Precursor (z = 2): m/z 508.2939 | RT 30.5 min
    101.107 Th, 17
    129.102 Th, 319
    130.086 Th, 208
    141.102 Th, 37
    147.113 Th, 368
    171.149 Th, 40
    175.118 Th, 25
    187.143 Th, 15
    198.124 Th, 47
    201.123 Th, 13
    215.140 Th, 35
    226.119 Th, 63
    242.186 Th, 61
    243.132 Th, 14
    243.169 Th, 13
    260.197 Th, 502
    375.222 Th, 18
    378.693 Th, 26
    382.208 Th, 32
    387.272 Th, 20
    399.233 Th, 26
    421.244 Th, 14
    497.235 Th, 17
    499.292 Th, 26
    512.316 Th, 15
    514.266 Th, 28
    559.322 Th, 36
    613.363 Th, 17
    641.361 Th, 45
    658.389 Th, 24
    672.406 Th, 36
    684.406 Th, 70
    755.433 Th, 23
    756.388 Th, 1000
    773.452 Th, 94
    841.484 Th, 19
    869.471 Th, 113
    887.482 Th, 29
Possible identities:
  LERLEDLK, 90%
  IERLEDLK, 5%
I/L variants: identical fragment masses.
Mods: none
Elemental formula: C44H78N12O15
Error: +2.2 ppm
Share of listed intensity explained: 85%
Peak labels for the leading candidate: 101.107 = imm K; 129.102 = y1-H2O; 130.086 = y1-NH3; 147.113 = y1; 215.140 = a2; 242.186 = y2-H2O; 243.132 = b2; 243.169 = y2-NH3; 260.197 = y2; 375.222 = y3; 378.693 = b6(2+); 382.208 = b3-NH3; 399.233 = b3; 499.292 = prec-H2O(2+); 512.316 = b4; 613.363 = a5; 641.361 = b5; 755.433 = y6-H2O; 756.388 = b6; 773.452 = y6; 869.471 = b7

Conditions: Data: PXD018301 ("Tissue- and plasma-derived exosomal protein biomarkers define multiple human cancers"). The study's record names Homo sapiens and Mus musculus. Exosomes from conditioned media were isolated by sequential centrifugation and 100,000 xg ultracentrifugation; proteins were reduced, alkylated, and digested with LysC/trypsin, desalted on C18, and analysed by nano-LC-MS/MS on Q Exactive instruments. The sample: strain: AsPC-1 (pancreatic cancer cell line); material: exosomes from cell culture supernatant; extract: sequential ultracentrifugation, tryptic digest. Enzyme: trypsin. Dissociation method: HCD.